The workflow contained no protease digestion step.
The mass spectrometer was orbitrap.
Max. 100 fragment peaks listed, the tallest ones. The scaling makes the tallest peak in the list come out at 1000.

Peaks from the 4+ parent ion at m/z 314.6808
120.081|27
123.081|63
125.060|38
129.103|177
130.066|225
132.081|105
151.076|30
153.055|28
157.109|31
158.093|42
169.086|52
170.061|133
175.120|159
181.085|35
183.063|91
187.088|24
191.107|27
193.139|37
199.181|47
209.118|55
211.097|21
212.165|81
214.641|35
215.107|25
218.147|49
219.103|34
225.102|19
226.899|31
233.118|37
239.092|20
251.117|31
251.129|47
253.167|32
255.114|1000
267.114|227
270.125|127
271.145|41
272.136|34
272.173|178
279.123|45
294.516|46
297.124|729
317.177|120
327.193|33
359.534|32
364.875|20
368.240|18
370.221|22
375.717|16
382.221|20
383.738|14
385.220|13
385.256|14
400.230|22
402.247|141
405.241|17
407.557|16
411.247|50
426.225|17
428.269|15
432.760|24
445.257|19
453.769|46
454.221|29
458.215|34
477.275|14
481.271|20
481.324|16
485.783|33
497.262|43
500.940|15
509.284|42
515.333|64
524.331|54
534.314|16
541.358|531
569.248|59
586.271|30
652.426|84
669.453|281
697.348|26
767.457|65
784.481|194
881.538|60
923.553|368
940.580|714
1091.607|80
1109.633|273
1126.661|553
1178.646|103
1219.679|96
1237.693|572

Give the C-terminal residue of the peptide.
Arginine, i.e. R.

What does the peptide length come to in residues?
Length: 9 residues.

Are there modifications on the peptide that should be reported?
Modifications to report: none.

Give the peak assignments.
y1-H2O 157.109; y1-NH3 158.093; y1 175.120; y3^2+ 214.641; y2 272.173; y6-H2O^2+ 383.738; internal RDK 400.230; y3-NH3 411.247; b3-H2O 454.221; internal WRD 458.215; y4-NH3 524.331; y4 541.358; b4-H2O 569.248; y5-NH3 652.426; y5 669.453; b5-H2O 697.348; y6-NH3 767.457; y6 784.481; y7-NH3 923.553; y7 940.580; y8-NH3 1109.633; y8 1126.661

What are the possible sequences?
1. EWRDKLRPR 99%